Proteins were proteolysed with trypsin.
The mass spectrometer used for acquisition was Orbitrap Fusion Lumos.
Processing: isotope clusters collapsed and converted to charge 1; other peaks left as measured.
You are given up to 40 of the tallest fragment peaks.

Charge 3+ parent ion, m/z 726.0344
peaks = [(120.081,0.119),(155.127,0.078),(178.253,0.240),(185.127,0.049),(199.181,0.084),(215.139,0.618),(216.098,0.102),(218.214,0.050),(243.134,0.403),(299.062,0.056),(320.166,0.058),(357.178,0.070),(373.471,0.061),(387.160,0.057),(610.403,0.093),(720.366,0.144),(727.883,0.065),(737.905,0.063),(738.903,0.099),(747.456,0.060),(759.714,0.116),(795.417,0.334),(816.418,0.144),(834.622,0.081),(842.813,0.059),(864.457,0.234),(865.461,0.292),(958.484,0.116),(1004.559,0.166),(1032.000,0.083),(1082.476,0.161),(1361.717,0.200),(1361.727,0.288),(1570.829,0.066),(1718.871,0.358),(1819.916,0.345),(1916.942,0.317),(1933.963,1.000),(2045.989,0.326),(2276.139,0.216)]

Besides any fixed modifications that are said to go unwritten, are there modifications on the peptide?
Yes. To be listed: a heavy SILAC label on K18.

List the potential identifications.
LENTEDIEEVEQHIQTIK[+8.0142]
Match confidence: near certain

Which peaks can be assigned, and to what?
155.127: y1+
610.403: y5+
747.456: y6+
1004.559: y8+
1361.717: y11+
737.905: y12++
795.417: y13++
1718.871: y14+
1819.916: y15+
1933.963: y16+
1032.000: y17++
243.134: b2+
357.178: b3+
1916.942: y16-NH3+
958.484: y16-H2O++
2045.989: y17-NH3+
215.139: a2+
216.098: int. NT

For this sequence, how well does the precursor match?
Calculated m/z 726.0335 implies an error of +1.2 ppm.

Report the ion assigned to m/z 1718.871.
Peak m/z 1718.871 -> y14+: the last 14 residues (EDIEEVEQHIQTIK), charge 1+.